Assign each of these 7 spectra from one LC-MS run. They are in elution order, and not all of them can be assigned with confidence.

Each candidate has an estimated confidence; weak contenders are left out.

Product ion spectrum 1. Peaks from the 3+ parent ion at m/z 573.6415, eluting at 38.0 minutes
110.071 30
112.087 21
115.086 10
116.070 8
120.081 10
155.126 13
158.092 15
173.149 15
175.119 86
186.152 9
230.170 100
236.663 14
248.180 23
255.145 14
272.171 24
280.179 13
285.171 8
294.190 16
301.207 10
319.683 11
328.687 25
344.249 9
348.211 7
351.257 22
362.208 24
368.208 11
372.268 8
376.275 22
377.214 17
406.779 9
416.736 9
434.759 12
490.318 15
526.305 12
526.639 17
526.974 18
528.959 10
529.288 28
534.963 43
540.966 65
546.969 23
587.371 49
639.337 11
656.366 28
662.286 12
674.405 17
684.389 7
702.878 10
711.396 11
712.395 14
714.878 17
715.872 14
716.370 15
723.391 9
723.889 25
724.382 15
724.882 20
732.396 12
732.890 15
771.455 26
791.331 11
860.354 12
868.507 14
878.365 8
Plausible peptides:
  [+229.1629]-RNS[+79.9663]SPPPSPNK[+229.1629], probability 60%
  [+229.1629]-RNSS[+79.9663]PPPSPNK[+229.1629], probability 30%
The doubt is over which residue is modified.
Marked peaks (top candidate): 112.087 = imm. R-17, 230.170 = whole tag, 285.171 = b3-98(2+), 294.190 = y3(2+), 328.687 = b4-98(2+), 376.275 = y1, 377.214 = b5-98(2+), 434.759 = y6(2+), 490.318 = y2, 587.371 = y3, 656.366 = b4-98, 674.405 = y4, 771.455 = y5, 868.507 = y6

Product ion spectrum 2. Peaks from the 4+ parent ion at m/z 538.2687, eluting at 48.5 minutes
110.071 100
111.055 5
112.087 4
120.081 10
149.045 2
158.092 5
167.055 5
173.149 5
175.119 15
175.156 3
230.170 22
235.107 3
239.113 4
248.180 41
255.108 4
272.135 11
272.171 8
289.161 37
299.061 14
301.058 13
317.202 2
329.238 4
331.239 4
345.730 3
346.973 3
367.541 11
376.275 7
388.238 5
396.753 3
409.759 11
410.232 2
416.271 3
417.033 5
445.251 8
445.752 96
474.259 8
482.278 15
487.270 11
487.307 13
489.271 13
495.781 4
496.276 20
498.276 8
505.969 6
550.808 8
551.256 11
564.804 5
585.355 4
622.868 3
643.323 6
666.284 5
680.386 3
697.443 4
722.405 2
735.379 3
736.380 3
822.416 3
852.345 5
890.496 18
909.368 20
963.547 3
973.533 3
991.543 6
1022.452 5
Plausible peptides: unknown

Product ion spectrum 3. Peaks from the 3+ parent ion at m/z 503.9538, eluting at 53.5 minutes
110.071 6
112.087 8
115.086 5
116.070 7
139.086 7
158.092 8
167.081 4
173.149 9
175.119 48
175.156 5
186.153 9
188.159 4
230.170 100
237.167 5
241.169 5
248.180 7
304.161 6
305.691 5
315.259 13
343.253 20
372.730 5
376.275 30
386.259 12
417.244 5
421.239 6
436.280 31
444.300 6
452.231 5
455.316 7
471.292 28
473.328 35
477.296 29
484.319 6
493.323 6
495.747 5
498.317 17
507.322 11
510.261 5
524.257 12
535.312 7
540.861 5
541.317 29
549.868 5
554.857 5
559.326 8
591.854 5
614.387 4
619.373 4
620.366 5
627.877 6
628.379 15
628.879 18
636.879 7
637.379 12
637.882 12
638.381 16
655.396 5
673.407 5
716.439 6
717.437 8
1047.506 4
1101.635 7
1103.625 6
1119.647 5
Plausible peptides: unknown

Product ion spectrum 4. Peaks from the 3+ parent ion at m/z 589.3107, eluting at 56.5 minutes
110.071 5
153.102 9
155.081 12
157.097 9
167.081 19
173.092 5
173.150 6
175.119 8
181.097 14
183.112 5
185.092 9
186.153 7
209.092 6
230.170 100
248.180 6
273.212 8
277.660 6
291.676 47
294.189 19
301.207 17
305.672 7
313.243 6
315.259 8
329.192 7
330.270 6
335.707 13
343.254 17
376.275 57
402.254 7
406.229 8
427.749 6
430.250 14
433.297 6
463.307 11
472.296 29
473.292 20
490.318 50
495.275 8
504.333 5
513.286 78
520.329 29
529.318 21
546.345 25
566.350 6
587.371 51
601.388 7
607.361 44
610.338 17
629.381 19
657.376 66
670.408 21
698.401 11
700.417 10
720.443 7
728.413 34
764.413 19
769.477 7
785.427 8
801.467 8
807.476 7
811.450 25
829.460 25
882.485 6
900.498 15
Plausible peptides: no confident match

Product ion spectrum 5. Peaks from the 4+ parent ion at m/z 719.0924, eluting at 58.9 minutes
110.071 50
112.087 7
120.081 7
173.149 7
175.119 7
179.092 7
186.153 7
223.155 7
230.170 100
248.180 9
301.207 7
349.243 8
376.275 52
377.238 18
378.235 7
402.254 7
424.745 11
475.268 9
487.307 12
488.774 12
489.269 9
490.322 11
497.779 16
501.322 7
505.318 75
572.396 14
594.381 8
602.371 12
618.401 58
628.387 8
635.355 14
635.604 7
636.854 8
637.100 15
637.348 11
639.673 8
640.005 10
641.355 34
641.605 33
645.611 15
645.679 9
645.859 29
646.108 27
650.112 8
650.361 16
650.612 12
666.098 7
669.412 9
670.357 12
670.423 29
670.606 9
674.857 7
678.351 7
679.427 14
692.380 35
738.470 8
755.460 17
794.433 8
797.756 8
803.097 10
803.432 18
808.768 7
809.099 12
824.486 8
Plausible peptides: unknown

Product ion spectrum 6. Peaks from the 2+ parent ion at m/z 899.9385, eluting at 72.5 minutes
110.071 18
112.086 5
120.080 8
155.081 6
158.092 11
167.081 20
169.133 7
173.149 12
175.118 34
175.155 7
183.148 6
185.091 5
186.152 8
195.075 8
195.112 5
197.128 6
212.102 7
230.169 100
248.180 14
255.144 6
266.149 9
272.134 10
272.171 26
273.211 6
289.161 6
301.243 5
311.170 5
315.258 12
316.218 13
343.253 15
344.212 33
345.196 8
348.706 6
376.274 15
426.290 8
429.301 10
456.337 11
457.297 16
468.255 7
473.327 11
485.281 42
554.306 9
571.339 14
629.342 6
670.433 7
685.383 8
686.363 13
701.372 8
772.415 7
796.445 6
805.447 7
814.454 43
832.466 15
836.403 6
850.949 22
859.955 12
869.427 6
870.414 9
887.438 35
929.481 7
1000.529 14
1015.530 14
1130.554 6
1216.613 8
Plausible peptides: not identified

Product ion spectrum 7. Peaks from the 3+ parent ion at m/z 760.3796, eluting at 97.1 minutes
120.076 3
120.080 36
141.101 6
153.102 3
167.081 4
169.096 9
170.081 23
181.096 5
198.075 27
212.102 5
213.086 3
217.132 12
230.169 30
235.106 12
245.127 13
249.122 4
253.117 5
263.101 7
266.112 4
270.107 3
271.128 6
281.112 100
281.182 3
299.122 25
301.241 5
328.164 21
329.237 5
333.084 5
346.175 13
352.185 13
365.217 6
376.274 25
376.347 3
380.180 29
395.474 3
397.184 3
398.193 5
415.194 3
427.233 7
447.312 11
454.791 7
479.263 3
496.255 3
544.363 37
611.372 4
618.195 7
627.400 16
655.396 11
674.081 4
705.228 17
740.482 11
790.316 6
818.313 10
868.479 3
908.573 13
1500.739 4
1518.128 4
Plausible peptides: not identified

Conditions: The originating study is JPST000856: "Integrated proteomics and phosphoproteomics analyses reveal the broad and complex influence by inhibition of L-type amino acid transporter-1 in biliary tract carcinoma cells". This sample is of Homo sapiens origin. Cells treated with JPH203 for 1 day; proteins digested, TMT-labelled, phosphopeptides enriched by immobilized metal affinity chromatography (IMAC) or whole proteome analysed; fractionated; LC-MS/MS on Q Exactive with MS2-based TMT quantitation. Recorded for this sample: strain: HuCCT1; material: biliary tract cancer cells; extract: IMAC phosphopeptide enrichment. Protease used: trypsin. Analysis was carried out on Q Exactive.